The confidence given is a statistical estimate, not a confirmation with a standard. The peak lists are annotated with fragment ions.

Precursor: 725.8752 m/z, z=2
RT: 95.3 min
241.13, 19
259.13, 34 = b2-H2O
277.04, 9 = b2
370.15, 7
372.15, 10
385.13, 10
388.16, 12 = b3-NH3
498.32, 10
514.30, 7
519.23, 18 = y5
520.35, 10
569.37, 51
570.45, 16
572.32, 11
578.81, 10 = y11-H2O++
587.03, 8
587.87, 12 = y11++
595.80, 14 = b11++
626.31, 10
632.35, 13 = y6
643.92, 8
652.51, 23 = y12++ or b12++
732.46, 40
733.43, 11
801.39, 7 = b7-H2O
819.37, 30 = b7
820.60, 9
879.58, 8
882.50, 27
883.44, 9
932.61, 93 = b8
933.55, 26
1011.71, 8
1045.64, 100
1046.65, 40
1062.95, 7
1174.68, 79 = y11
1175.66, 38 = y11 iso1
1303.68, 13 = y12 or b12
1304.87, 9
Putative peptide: FEKLTAEINSGLE (secure, 98%)
PTMs: none
Chemical formula: C64H103N15O23
Calculated monoisotopic mass: 1449.7351 Da
Mass error: +0.5 ppm
Intensity explained: 46%
Cleavages seen: 4 of 12
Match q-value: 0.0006
Stretches of unproven order: F1-E2, K3-E7, N9-G11, L12-E13

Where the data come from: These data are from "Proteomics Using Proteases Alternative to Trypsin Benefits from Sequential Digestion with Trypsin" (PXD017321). The sample comes from Schizosaccharomyces pombe OY26. Experimental condition: strain: oy26; material: whole cell lysate; extract: in-gel digest with GluC. Protein digestion was performed with Glu-C. Acquisition details: instrument LTQ Orbitrap Elite, fragmentation CID. Fragment tolerance: 0.5 m/z.